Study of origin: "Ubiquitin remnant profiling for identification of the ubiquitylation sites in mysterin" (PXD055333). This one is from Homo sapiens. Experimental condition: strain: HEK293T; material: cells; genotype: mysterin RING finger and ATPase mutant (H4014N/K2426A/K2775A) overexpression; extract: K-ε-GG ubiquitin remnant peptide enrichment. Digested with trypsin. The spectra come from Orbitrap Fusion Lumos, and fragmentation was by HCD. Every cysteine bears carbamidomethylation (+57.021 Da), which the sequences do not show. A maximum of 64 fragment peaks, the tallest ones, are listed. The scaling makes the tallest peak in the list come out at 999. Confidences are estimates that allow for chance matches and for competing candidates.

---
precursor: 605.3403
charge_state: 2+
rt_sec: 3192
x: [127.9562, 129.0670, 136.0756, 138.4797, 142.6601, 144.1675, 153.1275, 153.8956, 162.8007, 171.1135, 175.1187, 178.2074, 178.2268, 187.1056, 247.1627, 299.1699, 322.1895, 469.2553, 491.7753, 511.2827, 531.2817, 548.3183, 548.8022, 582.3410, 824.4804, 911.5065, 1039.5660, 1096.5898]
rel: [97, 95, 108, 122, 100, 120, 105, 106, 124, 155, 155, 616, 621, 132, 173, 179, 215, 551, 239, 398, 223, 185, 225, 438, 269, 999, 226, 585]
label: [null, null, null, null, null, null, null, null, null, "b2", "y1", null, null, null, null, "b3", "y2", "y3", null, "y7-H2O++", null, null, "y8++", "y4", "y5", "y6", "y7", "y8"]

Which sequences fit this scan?
IGQSK[GG]IFFR
Match probability: 0.99
Not ruled out: none found

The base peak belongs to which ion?
m/z 911.5065 is due to y6, that is, the last 6 residues (SKIFFR), charge 1+.

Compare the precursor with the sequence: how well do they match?
From the calculated m/z, 605.3406, an error of -0.4 ppm follows.

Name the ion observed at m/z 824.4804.
The ion at m/z 824.4804 is y5, corresponding to the last 5 residues (KIFFR), charge 1+.

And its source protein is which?
Myosin-10 (MYH10, P35580), residues 763 to 771 (not unique: other genes encoding it, 1).